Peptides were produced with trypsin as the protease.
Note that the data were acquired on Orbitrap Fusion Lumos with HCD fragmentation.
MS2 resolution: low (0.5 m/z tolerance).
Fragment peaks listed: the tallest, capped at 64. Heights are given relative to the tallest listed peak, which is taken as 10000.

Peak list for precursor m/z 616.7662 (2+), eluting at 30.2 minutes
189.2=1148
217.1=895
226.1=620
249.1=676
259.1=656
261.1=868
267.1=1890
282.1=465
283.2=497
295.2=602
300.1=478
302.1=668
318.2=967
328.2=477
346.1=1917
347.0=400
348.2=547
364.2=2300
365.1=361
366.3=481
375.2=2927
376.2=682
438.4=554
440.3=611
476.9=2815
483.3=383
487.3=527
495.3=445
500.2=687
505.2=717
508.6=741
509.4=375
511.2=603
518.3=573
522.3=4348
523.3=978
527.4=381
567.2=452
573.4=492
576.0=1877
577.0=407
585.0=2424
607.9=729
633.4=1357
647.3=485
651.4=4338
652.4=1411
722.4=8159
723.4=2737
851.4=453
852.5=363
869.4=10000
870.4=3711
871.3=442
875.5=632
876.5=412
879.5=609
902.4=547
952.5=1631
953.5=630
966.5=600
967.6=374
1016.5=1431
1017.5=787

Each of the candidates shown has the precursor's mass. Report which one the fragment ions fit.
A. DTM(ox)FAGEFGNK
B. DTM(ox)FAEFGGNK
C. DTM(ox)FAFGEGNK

B, that is, DTM(ox)FAEFGGNK.

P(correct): 0.99
Fragment ions: 261.1 -> y2+ | 318.2 -> y3+ | 375.2 -> y4+ | 522.3 -> y5+ | 651.4 -> y6+ | 722.4 -> y7+ | 869.4 -> y8+ | 1016.5 -> y9+ | 217.1 -> b2+ | 364.2 -> b3+ | 511.2 -> b4+ | 300.1 -> y3-H2O+ | 505.2 -> y5-NH3+ | 633.4 -> y6-H2O+ | 851.4 -> y8-H2O+ | 346.1 -> b3-H2O+ | 189.2 -> a2+ | 483.3 -> a4+ | 607.9 -> parent-H2O++ | 365.1 -> b3+ isotope | 376.2 -> y4+ isotope | 523.3 -> y5+ isotope | 652.4 -> y6+ isotope | 723.4 -> y7+ isotope | 870.4 -> y8+ isotope | 1017.5 -> y9+ isotope